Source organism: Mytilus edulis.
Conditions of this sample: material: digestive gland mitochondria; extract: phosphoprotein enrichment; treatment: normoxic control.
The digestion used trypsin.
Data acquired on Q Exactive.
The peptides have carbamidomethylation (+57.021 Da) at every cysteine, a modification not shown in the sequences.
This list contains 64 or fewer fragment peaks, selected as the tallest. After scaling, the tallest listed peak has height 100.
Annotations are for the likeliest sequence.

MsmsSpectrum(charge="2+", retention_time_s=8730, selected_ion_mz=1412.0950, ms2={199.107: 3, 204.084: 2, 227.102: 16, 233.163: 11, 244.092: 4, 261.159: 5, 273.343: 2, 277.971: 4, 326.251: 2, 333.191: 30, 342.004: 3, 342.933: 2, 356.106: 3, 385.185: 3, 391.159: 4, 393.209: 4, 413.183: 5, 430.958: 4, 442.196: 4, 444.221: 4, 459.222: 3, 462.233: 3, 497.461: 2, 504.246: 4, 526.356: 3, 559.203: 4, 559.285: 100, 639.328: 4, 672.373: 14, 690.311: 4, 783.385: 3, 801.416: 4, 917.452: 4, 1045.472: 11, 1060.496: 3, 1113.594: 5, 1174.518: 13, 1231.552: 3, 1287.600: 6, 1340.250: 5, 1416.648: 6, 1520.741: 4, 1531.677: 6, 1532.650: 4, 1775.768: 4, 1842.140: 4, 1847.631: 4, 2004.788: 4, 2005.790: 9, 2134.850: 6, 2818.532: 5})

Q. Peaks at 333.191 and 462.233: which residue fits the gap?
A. Peak-to-peak difference 129.042; matches glutamate (E), residue mass 129.043.

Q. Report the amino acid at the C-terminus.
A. Lysine, symbol K.

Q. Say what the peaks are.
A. internal PE-CO = 199.107; internal PE = 227.102; a2 = 233.163; internal DQ = 244.092; b2 = 261.159; y2 = 333.191; internal FDQ = 391.159; internal PEW = 413.183; y3-H2O = 444.221; y3 = 462.233; b4 = 504.246; y4 = 559.285; y5 = 672.373; b5 = 690.311; y6 = 801.416; y8 = 1045.472; y9 = 1174.518; y10 = 1287.600; y11 = 1416.648; y12 = 1531.677; y14 = 1775.768; y16 = 2004.788; y16 isotope = 2005.790

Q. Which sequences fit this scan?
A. LFDQWEDNDEDELEEDELPEWK [near certain]